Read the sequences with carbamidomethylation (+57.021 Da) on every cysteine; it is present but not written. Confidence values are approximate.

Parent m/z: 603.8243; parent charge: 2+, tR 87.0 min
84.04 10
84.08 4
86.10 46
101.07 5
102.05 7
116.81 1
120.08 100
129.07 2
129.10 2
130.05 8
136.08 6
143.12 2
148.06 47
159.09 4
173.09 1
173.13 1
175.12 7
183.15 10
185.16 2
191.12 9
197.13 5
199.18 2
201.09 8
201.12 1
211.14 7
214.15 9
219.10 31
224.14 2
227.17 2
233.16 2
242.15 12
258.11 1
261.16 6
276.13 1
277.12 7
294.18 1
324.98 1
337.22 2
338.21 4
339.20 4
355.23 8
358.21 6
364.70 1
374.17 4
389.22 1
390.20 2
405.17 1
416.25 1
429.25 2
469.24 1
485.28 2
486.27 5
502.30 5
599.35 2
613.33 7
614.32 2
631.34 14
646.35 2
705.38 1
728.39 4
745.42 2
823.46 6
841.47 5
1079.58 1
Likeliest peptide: QILFEPLFAE
Assignment confidence: 0.99
Molecular formula: C59H87N11O16
Calculated monoisotopic mass: 1205.6332 Da
Explained intensity: 83%
Species: Phaeodactylum tricornutum
Observed mass: 1205.634 Da
Cleavage: one end was not made by the enzyme
Ion assignments:
84.04 10 E-H2O immonium
84.08 4 n/a
86.10 46 L/I immonium
101.07 5 a1
102.05 7 E immonium
116.81 1 n/a
120.08 100 F immonium
129.07 2 n/a
129.10 2 n/a
130.05 8 y1-H2O
136.08 6 n/a
143.12 2 n/a
148.06 47 y1
159.09 4 n/a
173.09 1 n/a
173.13 1 n/a
175.12 7 n/a
183.15 10 int(PL-CO)
185.16 2 n/a
191.12 9 n/a
197.13 5 n/a
199.18 2 int(IL-CO)
201.09 8 y2-H2O
201.12 1 n/a
211.14 7 int(PL)
214.15 9 a2
219.10 31 y2
224.14 2 b2-H2O
227.17 2 int(IL)
233.16 2 int(LF-CO)
242.15 12 b2
258.11 1 n/a
261.16 6 int(LF)
276.13 1 n/a
277.12 7 int(FE)
294.18 1 n/a
324.98 1 n/a
337.22 2 b3-H2O
338.21 4 b3-NH3
339.20 4 n/a
355.23 8 b3
358.21 6 int(PLF)
364.70 1 n/a
374.17 4 int(FEP)
389.22 1 n/a
390.20 2 n/a
405.17 1 n/a
416.25 1 n/a
429.25 2 int(PLFA)
469.24 1 n/a
485.28 2 b4-NH3
486.27 5 n/a
502.30 5 b4
599.35 2 n/a
613.33 7 b5-H2O
614.32 2 b5-NH3
631.34 14 b5
646.35 2 n/a
705.38 1 n/a
728.39 4 b6
745.42 2 n/a
823.46 6 b7-H2O
841.47 5 b7
1079.58 1 n/a

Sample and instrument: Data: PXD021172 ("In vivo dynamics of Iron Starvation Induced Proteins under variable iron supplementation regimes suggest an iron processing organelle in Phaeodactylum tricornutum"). The sample derives from Phaeodactylum tricornutum. Sample conditions: material: cells. Proteolysis was carried out with trypsin. Analysis was carried out on Q Exactive Plus.